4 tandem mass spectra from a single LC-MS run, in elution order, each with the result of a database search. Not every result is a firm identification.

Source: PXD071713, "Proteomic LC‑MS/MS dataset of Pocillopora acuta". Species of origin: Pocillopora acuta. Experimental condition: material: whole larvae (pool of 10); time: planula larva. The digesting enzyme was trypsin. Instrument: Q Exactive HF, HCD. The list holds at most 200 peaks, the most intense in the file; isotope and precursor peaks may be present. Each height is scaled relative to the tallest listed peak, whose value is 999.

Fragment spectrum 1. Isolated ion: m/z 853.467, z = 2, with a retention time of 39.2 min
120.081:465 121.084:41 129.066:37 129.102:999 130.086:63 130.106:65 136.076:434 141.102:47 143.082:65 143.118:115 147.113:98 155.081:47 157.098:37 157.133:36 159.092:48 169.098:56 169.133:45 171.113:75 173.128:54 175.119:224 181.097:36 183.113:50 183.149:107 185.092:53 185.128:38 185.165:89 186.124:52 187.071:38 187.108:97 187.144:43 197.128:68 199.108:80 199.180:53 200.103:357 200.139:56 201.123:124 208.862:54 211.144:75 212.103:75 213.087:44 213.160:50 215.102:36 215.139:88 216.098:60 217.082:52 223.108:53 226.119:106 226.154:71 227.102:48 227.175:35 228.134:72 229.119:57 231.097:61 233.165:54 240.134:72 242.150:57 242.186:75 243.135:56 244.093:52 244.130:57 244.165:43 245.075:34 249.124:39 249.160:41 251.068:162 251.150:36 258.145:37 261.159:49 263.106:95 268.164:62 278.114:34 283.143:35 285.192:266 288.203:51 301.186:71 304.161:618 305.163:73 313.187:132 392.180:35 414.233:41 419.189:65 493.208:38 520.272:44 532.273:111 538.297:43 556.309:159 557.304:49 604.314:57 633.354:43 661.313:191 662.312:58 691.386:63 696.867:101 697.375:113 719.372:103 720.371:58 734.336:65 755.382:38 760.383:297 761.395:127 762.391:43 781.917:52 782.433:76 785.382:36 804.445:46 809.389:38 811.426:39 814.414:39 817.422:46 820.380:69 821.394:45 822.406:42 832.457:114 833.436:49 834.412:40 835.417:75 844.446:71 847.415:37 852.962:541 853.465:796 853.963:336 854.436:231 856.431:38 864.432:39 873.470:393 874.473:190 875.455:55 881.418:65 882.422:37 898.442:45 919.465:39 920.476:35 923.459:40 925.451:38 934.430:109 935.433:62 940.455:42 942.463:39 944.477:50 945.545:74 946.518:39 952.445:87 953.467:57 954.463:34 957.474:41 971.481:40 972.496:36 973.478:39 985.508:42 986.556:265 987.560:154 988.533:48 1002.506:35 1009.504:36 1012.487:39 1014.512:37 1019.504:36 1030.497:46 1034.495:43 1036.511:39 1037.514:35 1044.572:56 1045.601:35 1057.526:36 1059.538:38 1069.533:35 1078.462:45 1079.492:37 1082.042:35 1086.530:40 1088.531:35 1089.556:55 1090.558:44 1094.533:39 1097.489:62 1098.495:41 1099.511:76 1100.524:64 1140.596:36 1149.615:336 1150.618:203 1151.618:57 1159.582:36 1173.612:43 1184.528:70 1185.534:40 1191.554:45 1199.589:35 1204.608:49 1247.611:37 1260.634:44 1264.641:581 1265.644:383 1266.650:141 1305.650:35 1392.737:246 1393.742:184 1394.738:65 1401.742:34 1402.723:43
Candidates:
* AAGLKDYLLVELDER via the M+1 peak [very strong, 99%]
Explained intensity: 52%
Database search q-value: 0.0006
Protein match: Glutaredoxin-2, mitochondrial (pdam_00015247, A0A3M6UI22)
Protein positions: 69-83
Observed mass: 1704.919 Da (M+1 peak)
Peaks accounted for: internal-AG (129.07), imm(Y) (136.08), b2 (143.08), internal-GL-CO (143.12), internal-GL (171.11), y1 (175.12), internal-LV-CO (185.17), internal-LL-CO (199.18), b3 (200.10), internal-VE-CO (201.12), internal-LV (213.16), internal-EL-CO (215.14), internal-DE-CO (217.08), internal-LL (227.18), internal-VE (229.12), internal-AGL (242.15), internal-LK (242.19), internal-EL (243.14), internal-KD (244.13), internal-DE (245.08), a4 (285.19), y2 (304.16), y2 M+1 (305.16), b4 (313.19), internal-DYL (392.18), internal-GLKD (414.23), y3 (419.19), y4 (532.27), b6-H2O (538.30), b6 (556.31), y5 (661.31), y5 M+1 (662.31), y11 2+ (696.87), b7 (719.37), b7 M+1 (720.37), y6 (760.38), b8 (832.46), parent-NH3 2+ (844.45), parent 2+ (852.96), parent 2+ M+1 (853.47), parent 2+ M+2 (853.96), y7 (873.47), y7 M+1 (874.47), b9 (945.55), y8 (986.56), y8 M+1 (987.56), y9 (1149.62), y9 M+1 (1150.62), y9 M+2 (1151.62), y10-NH3 (1247.61), y10 (1264.64), y10 M+1 (1265.64), y10 M+2 (1266.65), y11 (1392.74), y11 M+1 (1393.74), y11 M+2 (1394.74)

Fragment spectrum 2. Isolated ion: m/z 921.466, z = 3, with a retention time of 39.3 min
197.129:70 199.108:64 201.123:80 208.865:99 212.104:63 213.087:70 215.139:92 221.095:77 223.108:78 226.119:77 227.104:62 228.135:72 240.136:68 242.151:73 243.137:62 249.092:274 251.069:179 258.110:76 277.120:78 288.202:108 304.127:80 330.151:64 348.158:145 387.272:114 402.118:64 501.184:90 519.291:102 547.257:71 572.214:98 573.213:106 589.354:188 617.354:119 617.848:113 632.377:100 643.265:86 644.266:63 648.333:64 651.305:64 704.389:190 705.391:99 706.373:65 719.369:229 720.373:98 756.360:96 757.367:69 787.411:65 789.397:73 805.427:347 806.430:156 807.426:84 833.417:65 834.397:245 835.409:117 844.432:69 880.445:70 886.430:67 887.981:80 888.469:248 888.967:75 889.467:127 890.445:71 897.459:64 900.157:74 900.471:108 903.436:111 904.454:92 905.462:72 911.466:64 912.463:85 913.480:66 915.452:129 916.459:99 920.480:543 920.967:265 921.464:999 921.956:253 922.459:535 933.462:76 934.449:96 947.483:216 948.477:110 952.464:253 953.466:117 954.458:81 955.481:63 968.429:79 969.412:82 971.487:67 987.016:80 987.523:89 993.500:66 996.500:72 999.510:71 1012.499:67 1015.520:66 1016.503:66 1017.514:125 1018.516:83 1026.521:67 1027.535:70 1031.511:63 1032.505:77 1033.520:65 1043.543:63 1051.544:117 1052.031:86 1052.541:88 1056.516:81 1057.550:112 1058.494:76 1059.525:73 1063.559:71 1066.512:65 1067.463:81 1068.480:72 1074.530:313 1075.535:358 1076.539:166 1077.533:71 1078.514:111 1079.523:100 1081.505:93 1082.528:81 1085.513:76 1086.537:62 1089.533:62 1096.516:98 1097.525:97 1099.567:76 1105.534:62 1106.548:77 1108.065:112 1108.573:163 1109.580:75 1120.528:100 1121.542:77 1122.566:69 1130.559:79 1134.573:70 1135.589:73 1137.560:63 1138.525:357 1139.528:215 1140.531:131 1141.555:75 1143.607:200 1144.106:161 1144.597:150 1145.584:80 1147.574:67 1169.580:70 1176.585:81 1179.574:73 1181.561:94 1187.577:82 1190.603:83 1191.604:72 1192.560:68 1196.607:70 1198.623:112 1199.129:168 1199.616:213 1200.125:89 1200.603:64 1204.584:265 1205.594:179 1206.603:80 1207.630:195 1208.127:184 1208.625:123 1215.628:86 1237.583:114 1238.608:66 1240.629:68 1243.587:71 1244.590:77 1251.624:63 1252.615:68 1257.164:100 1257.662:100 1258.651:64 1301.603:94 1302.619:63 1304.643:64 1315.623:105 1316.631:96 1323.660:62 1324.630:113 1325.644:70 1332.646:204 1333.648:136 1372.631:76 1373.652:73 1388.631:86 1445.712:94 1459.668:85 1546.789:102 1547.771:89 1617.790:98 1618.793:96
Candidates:
* M[Oxidation]TVQALENKLATLQEQLDAESKER via the M+1 peak [moderate, 80%]
* M[Oxidation]TVQ[Deamidated]ALENKLATLQEQLDAESKER [very weak, 5%]
The extra dalton could be deamidation or an isotope peak.
Observed mass: 2761.376 Da (M+1 peak)
Peaks accounted for (first sequence): a2 (221.10), b2 (249.09), b3-H2O (330.15), b3 (348.16), y4 (519.29), b5 (547.26), y5 (648.33), b13-H2O 2+ (706.37), y6 (719.37), y6 M+1 (720.37), b7 (789.40), y21 3+ (805.43), y7 (834.40), b8 (903.44), parent-NH3 3+ (915.45), y8 (947.48), y17 2+ (987.02), y17 2+ M+1 (987.52), b9 (1031.51), b9 M+1 (1032.51), y18 2+ (1051.54), b19 2+ (1057.55), y9-NH3 (1058.49), y9 (1075.54), y9 M+1 (1076.54), y9 M+2 (1077.53), y19-NH3 2+ (1099.57), y19 2+ (1108.07), y19 2+ M+1 (1108.57), y20 2+ (1143.61), y20 2+ M+1 (1144.11), y10-NH3 (1187.58), b11-NH3 (1198.62), y10 (1204.58), y10 M+1 (1205.59), y10 M+2 (1206.60), y21 2+ (1207.63), y21 2+ M+1 (1208.13), y21 2+ M+2 (1208.63), b11 (1215.63), y22 2+ (1257.16), y22 2+ M+1 (1257.66), y11-NH3 (1315.62), y11-NH3 M+1 (1316.63), y11 (1332.65), y11 M+1 (1333.65), y12 (1445.71), y13 (1546.79), y14 (1617.79), y14 M+1 (1618.79)

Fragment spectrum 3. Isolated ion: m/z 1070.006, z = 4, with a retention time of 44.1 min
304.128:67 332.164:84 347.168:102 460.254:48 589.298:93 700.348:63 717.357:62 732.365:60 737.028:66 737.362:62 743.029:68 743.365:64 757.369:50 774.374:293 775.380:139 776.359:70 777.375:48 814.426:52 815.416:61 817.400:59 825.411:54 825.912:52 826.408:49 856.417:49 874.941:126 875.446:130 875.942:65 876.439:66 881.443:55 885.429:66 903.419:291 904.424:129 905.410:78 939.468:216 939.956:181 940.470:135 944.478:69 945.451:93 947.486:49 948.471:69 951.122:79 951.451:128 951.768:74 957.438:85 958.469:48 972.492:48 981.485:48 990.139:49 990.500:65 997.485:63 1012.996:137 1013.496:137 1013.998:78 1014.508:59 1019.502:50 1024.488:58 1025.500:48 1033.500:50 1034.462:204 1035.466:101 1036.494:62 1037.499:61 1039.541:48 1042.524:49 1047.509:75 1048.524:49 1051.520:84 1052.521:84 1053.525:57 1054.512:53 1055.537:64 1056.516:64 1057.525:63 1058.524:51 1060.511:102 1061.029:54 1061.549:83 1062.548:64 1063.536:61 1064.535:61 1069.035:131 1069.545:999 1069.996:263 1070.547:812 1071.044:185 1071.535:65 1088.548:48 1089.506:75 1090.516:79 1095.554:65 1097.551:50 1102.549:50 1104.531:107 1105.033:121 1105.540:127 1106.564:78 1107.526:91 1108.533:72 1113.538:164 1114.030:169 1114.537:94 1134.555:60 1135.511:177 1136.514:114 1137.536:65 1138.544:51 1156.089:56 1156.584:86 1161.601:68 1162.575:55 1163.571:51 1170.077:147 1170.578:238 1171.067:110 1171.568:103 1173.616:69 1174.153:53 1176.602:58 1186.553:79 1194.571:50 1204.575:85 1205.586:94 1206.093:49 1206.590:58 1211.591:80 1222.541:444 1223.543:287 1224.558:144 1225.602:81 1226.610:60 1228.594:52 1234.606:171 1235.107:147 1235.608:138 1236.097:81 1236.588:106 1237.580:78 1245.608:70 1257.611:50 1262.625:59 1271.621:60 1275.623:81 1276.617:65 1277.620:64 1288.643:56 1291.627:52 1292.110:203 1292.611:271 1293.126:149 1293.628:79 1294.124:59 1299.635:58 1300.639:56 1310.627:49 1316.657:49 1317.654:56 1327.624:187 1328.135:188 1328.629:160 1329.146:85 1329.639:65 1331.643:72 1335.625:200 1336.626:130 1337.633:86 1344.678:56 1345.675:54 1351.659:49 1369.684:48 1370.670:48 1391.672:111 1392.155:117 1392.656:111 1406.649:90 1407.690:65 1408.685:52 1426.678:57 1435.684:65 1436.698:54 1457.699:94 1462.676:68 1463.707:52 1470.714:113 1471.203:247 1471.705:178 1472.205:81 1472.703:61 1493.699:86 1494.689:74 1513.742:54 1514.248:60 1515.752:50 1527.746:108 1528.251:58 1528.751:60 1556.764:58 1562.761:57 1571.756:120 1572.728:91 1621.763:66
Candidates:
* VITDRDTGNPRGFGYVEFNSIEDAQSAISTMEGQELDGR via the M+2 peak [moderate, 75%]
* VITDRDTGNPRGFGYVEFNSIEDAQ[Deamidated]SAISTMEGQELDGR via the M+1 peak [very weak, 20%]
The extra dalton could be deamidation or an isotope peak.
Observed mass: 4275.995 Da (M+2 peak)
Peaks accounted for (first sequence): y3 (347.17), y4 (460.25), y5 (589.30), y6 (717.36), y7 (774.37), y7 M+1 (775.38), b15 2+ (825.41), b15 2+ M+1 (825.91), b15 2+ M+2 (826.41), b16 2+ (874.94), b16 2+ M+1 (875.45), b16 2+ M+2 (875.94), b16 2+ M+3 (876.44), b24 3+ (885.43), y8 (903.42), y8 M+1 (904.42), b17 2+ (939.47), a9 (944.48), b9 (972.49), b18 2+ (1013.00), b18 2+ M+1 (1013.50), b18 2+ M+2 (1014.00), b18 2+ M+3 (1014.51), y9 (1034.46), y9 M+1 (1035.47), b29 3+ (1047.51), b10-H2O (1051.52), b10-NH3 (1052.52), b10-NH3 M+1 (1053.53), b19-H2O 2+ (1061.03), b20-H2O 2+ (1104.53), b20-H2O 2+ M+1 (1105.03), b20-H2O 2+ M+2 (1105.54), b20 2+ (1113.54), y10 (1135.51), y10 M+1 (1136.51), b21 2+ (1170.08), b21 2+ M+1 (1170.58), y11 (1222.54), y11 M+1 (1223.54), b22-H2O 2+ (1225.60), b22 2+ (1234.61), b22 2+ M+1 (1235.11), b22 2+ M+2 (1235.61), b23 2+ (1292.11), b23 2+ M+1 (1292.61), b24 2+ (1327.62), b24 2+ M+1 (1328.14), b24 2+ M+2 (1328.63), y12 (1335.63), y12 M+1 (1336.63), y12 M+2 (1337.63), b25 2+ (1391.67), y13 (1406.65), b26-NH3 2+ (1426.68), b27 2+ (1470.71), y14 (1493.70), y15 (1621.76)

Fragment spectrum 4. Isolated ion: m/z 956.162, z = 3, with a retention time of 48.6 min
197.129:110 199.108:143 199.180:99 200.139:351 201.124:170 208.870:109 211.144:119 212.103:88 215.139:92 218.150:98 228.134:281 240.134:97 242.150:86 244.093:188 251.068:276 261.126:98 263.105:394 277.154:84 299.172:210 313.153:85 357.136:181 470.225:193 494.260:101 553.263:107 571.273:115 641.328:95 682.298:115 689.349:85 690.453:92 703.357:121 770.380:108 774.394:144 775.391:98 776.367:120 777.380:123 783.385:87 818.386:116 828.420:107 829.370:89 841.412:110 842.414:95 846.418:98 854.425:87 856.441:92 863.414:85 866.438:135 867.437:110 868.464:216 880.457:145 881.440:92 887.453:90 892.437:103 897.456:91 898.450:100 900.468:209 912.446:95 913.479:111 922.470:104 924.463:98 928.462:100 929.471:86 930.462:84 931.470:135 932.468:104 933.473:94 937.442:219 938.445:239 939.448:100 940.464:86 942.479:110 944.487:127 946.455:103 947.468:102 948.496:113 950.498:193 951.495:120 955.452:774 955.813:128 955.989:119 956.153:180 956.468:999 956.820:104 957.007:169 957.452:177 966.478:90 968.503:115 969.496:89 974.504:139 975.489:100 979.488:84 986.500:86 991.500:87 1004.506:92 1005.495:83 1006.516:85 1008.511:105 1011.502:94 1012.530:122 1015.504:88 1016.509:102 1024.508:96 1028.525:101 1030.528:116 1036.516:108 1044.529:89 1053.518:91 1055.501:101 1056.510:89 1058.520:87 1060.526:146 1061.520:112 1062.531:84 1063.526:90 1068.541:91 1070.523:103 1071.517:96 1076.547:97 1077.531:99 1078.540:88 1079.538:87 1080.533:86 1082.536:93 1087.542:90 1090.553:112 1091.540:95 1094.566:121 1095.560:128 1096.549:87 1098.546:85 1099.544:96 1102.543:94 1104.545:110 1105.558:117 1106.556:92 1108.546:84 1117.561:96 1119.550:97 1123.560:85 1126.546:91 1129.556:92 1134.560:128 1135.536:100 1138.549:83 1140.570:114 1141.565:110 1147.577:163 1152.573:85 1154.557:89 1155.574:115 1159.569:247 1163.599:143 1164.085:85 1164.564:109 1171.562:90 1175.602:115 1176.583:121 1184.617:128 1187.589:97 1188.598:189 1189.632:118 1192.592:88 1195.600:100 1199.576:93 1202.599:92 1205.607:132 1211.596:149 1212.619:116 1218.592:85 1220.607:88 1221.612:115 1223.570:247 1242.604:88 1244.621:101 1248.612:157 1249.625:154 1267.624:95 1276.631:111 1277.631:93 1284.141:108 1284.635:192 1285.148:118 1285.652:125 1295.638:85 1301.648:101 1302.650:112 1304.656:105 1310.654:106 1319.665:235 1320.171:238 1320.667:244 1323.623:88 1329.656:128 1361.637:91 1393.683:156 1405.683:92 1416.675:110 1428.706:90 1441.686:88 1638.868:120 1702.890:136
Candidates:
* NLAAEDEVKKLTHDLQEIEDQLDAK via the M+1 peak [very strong, 98%]
Explained intensity: 20%
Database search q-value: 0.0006
Observed mass: 2865.464 Da (M+1 peak)
Peaks accounted for: a2 (200.14), y2-NH3 (201.12), y2 (218.15), b2 (228.13), b3 (299.17), y6 (689.35), b14-NH3 2+ (774.39), y13 2+ (777.38), y7 (818.39), y8-H2O (913.48), y8 (931.47), y8 M+1 (932.47), y8 M+2 (933.47), y16 2+ (948.50), parent 3+ (955.81), parent 3+ M+1 (956.15), y17 2+ (1012.53), y9 (1060.53), y9 M+1 (1061.52), y9 M+2 (1062.53), y9 M+3 (1063.53), y10-NH3 (1171.56), y20-NH3 2+ (1175.60), y10 (1188.60), y21 2+ (1248.61), y22 2+ (1284.14), y11-NH3 (1284.64), y11 (1301.65), y11 M+1 (1302.65), y23-H2O 2+ (1310.65), y23 2+ (1319.67), y23 2+ M+1 (1320.17), y23 2+ M+2 (1320.67), y12 (1416.68)